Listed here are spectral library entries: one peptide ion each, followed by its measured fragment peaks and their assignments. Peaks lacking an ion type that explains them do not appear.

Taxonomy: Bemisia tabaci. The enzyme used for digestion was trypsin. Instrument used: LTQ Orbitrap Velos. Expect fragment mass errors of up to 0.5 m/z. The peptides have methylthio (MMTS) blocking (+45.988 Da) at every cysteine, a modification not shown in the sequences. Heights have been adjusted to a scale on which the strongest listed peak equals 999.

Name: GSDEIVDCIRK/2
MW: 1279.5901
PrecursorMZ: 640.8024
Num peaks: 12
502.24 248 b5
511.37 305 y8^2
565.25 701 y4
566.29 179 y4 M+1
573.28 109 a6
583.30 108 b6-H2O
631.59 650 parent-H2O^2
680.31 632 y5
681.42 103 y5 M+1
779.36 999 y6
780.36 286 y6 M+1
892.41 264 y7
Estimated probability: 99%

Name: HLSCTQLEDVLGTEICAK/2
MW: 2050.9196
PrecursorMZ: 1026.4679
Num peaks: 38
480.30 126 y4
609.21 107 y5
716.29 177 b6
767.32 589 y7
768.41 175 y7 M+1
829.36 247 b7
880.34 483 y8
881.46 139 y8 M+1
958.28 249 b8
959.41 138 b8 M+1
979.32 511 y9
980.37 200 y9 M+1
1017.19 264 parent-H2O^2
1073.18 508 b9
1074.23 125 b9 M+1
1094.31 328 y10
1172.40 543 b10
1173.28 229 b10 M+1
1223.37 412 y11
1224.36 150 y11 M+1
1285.44 521 b11
1286.45 305 b11 M+1
1336.56 349 y12
1337.50 269 y12 M+1
1443.42 106 b13
1464.59 173 y13
1465.61 110 y13 M+1
1565.50 117 y14
1566.58 123 y14 M+1
1572.39 227 b14
1573.51 104 b14 M+1
1685.53 133 b15
1714.52 124 y15
1715.59 107 y15 M+1
1784.65 136 y16-NH3
1801.57 999 y16
1802.63 605 y16 M+1
1834.56 109 b16
Estimated probability: 99%

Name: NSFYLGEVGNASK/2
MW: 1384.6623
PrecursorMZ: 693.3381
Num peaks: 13
419.39 124 y4
476.36 232 y5
512.21 159 b4
575.28 164 y6
625.34 249 b5
665.23 103 b6-NH3
684.03 999 parent-H2O^2
704.39 111 y7
761.37 865 y8
762.35 99 y8 M+1
811.38 107 b7
874.38 590 y9
1037.35 452 y10
Estimated probability: 99%